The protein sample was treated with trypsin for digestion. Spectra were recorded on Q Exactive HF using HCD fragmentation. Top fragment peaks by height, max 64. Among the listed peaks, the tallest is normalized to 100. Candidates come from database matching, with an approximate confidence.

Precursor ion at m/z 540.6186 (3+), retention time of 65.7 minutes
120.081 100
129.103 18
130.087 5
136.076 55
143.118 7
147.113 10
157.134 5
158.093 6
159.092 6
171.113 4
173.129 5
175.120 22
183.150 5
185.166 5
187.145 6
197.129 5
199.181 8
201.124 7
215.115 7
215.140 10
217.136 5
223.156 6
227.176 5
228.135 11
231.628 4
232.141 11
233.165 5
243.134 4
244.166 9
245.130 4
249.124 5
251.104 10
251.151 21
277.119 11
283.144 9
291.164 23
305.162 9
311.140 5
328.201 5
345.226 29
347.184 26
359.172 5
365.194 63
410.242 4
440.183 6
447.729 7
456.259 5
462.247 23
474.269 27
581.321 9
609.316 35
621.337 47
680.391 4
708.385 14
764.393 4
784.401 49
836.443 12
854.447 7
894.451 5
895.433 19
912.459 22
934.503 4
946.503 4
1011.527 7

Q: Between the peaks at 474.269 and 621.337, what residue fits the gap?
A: The spacing of 147.068 matches phenylalanine (F), whose residue mass is 147.068.

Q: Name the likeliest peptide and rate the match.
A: {"HLNPFVQYFEIGR": "high"}

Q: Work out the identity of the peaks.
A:
m/z 175.120: y1 +R
m/z 232.141: y2 +G
m/z 345.226: y3 +I
m/z 474.269: y4 +E
m/z 621.337: y5 +F
m/z 784.401: y6 +Y
m/z 912.459: y7 +Q
m/z 1011.527: y8 +V
m/z 251.151: b2 +HL
m/z 365.194: b3 +N
m/z 462.247: b4 +P
m/z 231.628: b4(2+)
m/z 609.316: b5 +F
m/z 305.162: b5(2+)
m/z 708.385: b6 +V
m/z 836.443: b7 +Q
m/z 158.093: y1-NH3
m/z 215.115: y2-NH3
m/z 328.201: y3-NH3
m/z 456.259: y4-H2O
m/z 894.451: y7-H2O
m/z 895.433: y7-NH3
m/z 447.729: y7-H2O(2+)
m/z 347.184: b3-H2O
m/z 223.156: a2
m/z 581.321: a5
m/z 680.391: a6
m/z 143.118: internal IG-CO
m/z 171.113: internal IG
m/z 215.140: internal EI-CO
m/z 217.136: internal PF-CO
m/z 228.135: internal LN
m/z 243.134: internal EI
m/z 245.130: internal PF
m/z 249.124: internal FE-CO
m/z 277.119: internal FE
m/z 283.144: internal YF-CO
m/z 311.140: internal YF
m/z 359.172: internal NPF
m/z 440.183: internal YFE
m/z 120.081: imm F
m/z 136.076: imm Y

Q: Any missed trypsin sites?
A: None.

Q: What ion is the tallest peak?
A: The identity of the m/z 120.081 peak is imm F: the immonium ion of phenylalanine.